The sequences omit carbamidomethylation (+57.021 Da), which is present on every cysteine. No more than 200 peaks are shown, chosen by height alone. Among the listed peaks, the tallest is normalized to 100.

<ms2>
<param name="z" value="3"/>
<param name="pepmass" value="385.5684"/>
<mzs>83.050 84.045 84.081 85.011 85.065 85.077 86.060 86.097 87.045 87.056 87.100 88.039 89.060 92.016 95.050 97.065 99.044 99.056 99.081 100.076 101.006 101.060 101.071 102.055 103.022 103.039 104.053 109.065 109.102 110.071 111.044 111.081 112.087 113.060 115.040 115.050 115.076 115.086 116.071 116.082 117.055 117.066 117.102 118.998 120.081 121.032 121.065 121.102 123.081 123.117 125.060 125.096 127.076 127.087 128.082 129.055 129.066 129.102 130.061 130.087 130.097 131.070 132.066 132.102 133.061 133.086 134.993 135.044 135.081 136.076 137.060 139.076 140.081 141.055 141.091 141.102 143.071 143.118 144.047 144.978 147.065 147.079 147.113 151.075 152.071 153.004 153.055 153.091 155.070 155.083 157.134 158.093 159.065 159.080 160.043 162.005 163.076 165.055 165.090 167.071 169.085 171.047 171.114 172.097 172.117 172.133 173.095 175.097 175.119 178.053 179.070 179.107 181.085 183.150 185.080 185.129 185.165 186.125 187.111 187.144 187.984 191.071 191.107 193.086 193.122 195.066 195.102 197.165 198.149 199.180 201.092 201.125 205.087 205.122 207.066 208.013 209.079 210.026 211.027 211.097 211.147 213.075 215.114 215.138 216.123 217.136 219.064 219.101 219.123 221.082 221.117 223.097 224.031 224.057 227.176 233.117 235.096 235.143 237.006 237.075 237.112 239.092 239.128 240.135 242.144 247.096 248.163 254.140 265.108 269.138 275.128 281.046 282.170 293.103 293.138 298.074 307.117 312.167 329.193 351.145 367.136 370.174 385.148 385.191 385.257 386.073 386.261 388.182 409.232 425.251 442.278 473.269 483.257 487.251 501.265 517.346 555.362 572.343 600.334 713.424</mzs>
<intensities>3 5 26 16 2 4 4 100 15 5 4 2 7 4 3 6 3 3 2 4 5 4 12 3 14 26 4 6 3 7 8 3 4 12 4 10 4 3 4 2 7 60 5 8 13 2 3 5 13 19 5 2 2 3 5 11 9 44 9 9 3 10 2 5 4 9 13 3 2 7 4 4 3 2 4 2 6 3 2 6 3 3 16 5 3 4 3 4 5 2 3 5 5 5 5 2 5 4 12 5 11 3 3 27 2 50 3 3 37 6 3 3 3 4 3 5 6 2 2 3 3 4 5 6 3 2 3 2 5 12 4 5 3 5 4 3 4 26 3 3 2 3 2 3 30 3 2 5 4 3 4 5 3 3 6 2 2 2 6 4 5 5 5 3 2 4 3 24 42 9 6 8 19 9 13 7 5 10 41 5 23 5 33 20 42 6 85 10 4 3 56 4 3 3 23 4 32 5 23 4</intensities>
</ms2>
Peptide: KSGDIVILGPR
Posterior probability: 0.99
Theoretical neutral mass: 1153.6819 Da | Share of listed intensity explained: 22% | Cleavages seen: 6 of 10 | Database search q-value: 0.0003 | From protein: Protein SCP160 (SCP160, P06105) | Taxon: Saccharomyces cerevisiae | Order not shown by the fragments: K1-D4, G9-P10
Fragment assignments: imm(K-NH3) (84.081), imm(L/I) (86.097), imm(L/I) iso1 (87.100), imm(D) (88.039), imm(R-NH3) (112.087), y1-NH3 (158.093), y1 (175.119), y3-NH3 (312.167), y3 (329.193), b4-H2O (370.174), b4 (388.182), y4-NH3 (425.251), y4 (442.278), a5 (473.269), b5-H2O (483.257), b5 (501.265), y5 (555.362), a6 (572.343), b6 (600.334), b7 (713.424)

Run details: The study covers Chlamydomonas reinhardtii and Saccharomyces cerevisiae. Recorded for this sample: material: cell lysate; medium: full medium with 2% glucose; extract: GFP-Trap co-immunoprecipitation, on-bead tryptic digest. Proteins were proteolysed with trypsin. Instrument of acquisition: Q Exactive HF. Note that fragments of known charge are reported as if singly charged.